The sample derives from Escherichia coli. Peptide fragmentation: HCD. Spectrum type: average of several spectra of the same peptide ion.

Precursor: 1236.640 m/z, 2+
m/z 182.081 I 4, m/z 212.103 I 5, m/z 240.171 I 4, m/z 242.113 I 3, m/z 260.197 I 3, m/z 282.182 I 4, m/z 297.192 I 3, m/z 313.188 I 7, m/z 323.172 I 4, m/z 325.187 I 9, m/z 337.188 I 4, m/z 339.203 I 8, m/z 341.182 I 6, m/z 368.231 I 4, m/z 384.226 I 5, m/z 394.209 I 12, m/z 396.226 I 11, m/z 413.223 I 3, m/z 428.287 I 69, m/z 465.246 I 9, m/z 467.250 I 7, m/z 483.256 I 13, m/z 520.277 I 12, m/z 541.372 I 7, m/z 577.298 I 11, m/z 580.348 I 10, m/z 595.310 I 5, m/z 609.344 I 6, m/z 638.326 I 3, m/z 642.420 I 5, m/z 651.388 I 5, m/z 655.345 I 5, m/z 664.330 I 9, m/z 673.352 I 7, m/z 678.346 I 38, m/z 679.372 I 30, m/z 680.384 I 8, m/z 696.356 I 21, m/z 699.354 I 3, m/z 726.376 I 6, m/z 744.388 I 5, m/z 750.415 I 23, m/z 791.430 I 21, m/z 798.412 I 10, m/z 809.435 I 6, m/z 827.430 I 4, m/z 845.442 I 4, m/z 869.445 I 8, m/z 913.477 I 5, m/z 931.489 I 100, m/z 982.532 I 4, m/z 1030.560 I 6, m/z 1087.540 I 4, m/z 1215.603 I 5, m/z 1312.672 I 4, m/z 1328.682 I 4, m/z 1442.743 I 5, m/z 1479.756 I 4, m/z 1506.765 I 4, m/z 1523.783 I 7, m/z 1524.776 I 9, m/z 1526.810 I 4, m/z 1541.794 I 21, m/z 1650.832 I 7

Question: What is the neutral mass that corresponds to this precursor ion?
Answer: 2471.265 Da, which is the difference m/z − 1.00728 multiplied by 2.

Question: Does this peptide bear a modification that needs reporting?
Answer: None to report.

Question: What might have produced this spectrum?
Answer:
1. TQTTQLATGGQQLNVPGISGPVAAY [99%]

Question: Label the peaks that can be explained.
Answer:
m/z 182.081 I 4 [y1+], m/z 212.103 I 5 [b2-H2O+], m/z 240.171 I 4 [none], m/z 242.113 I 3 [SGP internal], m/z 260.197 I 3 [none], m/z 282.182 I 4 [none], m/z 297.192 I 3 [none], m/z 313.188 I 7 [QLA internal], m/z 323.172 I 4 [none], m/z 325.187 I 9 [GPVA internal], m/z 337.188 I 4 [none], m/z 339.203 I 8 [PVAA internal], m/z 341.182 I 6 [SGPV internal], m/z 368.231 I 4 [none], m/z 384.226 I 5 [none], m/z 394.209 I 12 [none], m/z 396.226 I 11 [none], m/z 413.223 I 3 [none], m/z 428.287 I 69 [none], m/z 465.246 I 9 [none], m/z 467.250 I 7 [none], m/z 483.256 I 13 [none], m/z 520.277 I 12 [y5+], m/z 541.372 I 7 [none], m/z 577.298 I 11 [y6+], m/z 580.348 I 10 [none], m/z 595.310 I 5 [none], m/z 609.344 I 6 [none], m/z 638.326 I 3 [none], m/z 642.420 I 5 [none], m/z 651.388 I 5 [none], m/z 655.345 I 5 [b6-H2O+], m/z 664.330 I 9 [y7+], m/z 673.352 I 7 [b6+], m/z 678.346 I 38 [none], m/z 679.372 I 30 [none], m/z 680.384 I 8 [none], m/z 696.356 I 21 [none], m/z 699.354 I 3 [none], m/z 726.376 I 6 [b7-H2O+], m/z 744.388 I 5 [b7+], m/z 750.415 I 23 [none], m/z 791.430 I 21 [none], m/z 798.412 I 10 [none], m/z 809.435 I 6 [none], m/z 827.430 I 4 [b8-H2O+], m/z 845.442 I 4 [b8+], m/z 869.445 I 8 [none], m/z 913.477 I 5 [y10-H2O+], m/z 931.489 I 100 [y10+], m/z 982.532 I 4 [none], m/z 1030.560 I 6 [y11+], m/z 1087.540 I 4 [b11+], m/z 1215.603 I 5 [b12+], m/z 1312.672 I 4 [none], m/z 1328.682 I 4 [b13+], m/z 1442.743 I 5 [none], m/z 1479.756 I 4 [none], m/z 1506.765 I 4 [none], m/z 1523.783 I 7 [b15-H2O+], m/z 1524.776 I 9 [b15-NH3+], m/z 1526.810 I 4 [none], m/z 1541.794 I 21 [b15+], m/z 1650.832 I 7 [none]